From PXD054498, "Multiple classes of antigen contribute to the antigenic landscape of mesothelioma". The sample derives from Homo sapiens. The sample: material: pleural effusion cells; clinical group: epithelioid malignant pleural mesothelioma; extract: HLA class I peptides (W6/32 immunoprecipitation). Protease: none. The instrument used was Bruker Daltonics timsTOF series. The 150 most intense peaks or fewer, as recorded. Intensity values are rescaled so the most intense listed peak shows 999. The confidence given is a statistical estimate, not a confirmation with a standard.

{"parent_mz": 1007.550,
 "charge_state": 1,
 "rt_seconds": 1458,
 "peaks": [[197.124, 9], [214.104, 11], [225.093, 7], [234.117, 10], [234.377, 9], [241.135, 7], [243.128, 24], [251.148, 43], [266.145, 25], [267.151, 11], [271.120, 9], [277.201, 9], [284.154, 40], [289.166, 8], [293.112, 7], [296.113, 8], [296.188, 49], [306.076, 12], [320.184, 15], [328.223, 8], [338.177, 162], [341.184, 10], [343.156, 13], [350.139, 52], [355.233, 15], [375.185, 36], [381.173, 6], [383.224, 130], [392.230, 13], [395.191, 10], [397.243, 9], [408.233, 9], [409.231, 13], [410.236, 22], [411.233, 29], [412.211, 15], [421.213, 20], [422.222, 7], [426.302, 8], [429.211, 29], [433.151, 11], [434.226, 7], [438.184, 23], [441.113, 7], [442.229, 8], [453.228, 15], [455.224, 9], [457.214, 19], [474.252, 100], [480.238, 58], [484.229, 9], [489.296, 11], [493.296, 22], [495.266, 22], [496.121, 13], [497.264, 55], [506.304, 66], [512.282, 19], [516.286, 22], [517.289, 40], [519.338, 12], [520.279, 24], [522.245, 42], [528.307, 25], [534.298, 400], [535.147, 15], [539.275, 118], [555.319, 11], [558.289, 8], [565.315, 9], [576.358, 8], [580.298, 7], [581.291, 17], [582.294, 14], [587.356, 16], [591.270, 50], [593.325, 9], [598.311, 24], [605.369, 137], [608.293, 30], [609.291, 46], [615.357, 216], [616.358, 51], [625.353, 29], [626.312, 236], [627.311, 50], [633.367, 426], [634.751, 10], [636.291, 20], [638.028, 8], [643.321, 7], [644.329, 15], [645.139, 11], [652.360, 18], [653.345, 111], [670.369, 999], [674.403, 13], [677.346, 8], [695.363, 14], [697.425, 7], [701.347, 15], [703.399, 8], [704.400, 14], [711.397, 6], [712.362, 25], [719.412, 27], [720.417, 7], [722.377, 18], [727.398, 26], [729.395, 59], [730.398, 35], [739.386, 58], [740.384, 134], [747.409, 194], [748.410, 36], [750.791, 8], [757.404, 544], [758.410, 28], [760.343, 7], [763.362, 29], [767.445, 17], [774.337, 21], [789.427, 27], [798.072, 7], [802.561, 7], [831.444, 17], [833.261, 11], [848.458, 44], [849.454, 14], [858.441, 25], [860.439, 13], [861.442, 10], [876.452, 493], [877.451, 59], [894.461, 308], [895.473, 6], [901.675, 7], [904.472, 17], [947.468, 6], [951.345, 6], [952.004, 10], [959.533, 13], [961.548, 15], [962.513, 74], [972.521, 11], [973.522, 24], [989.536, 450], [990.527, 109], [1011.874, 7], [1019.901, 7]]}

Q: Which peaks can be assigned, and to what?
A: 375.185 y(3), 474.252 y(4), 670.369 y(6), 757.404 y(7), 894.461 y(8), 251.148 b(2), 338.177 b(3), 534.298 b(5), 633.367 b(6), 747.409 b(7), 876.452 b(8), 243.128 y(2)-18, 652.360 y(6)-18, 653.345 y(6)-17, 739.386 y(7)-18, 740.384 y(7)-17, 516.286 b(5)-18, 615.357 b(6)-18, 729.395 b(7)-18, 858.441 b(8)-18, 506.304 a(5), 605.369 a(6), 719.412 a(7), 848.458 a(8), 989.536 parent-18, 990.527 parent-17, 197.124 internal PV, 225.093 internal HS, 266.145 internal SPV-18, 284.154 internal SPV, 343.156 internal VNE, 383.224 internal SPVV, 410.236 internal PVVN, 421.213 internal HSPV, 442.229 internal VVNE, 539.275 internal PVVNE, 267.151 internal SPV-18 iso1, 422.222 internal HSPV iso1, 616.358 b(6)-18 iso1, 720.417 a(7) iso1, 730.398 b(7)-18 iso1, 748.410 b(7) iso1, 758.410 y(7) iso1, 849.454 a(8) iso1, 877.451 b(8) iso1, 895.473 y(8) iso1

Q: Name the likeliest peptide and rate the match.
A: IHSPVVNEL
Reliability: secure, 99%

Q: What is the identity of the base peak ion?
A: You are looking at y(6) at m/z 670.369, which corresponds to the last 6 residues (PVVNEL), charge 1+.

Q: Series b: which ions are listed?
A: b2, b3, b5, b6, b7 and b8.